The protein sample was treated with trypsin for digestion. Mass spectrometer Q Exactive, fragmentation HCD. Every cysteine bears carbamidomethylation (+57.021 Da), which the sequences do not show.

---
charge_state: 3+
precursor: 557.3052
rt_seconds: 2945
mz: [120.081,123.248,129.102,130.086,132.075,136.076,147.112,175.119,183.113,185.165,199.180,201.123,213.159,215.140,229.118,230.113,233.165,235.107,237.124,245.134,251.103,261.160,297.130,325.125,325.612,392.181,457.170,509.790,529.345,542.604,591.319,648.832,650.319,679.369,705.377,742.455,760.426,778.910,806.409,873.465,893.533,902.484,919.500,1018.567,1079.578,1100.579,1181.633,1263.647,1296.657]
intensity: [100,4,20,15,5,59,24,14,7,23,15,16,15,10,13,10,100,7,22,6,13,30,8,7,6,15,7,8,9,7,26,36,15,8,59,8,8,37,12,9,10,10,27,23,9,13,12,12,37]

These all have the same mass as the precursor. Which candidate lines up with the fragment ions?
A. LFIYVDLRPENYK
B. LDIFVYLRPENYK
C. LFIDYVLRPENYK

C
Matched ions (b and y): 9 for A, 8 for B and 13 for C.

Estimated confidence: almost certain
Ion assignments: 120.08 [F immonium]; 129.10 [y1-H2O]; 130.09 [y1-NH3]; 136.08 [Y immonium]; 147.11 [y1]; 185.17 [int. VL-CO]; 201.12 [int. ID-CO]; 213.16 [int. VL]; 229.12 [int. ID]; 233.17 [a2]; 261.16 [b2]; 392.18 [int. IDY]; 509.79 [y8²⁺]; 591.32 [y9²⁺]; 648.83 [y10²⁺]; 650.32 [y5]; 705.38 [y11²⁺]; 778.91 [y12²⁺]; 806.41 [y6]; 902.48 [y7-NH3]; 919.50 [y7]; 1018.57 [y8]; 1181.63 [y9]; 1296.66 [y10]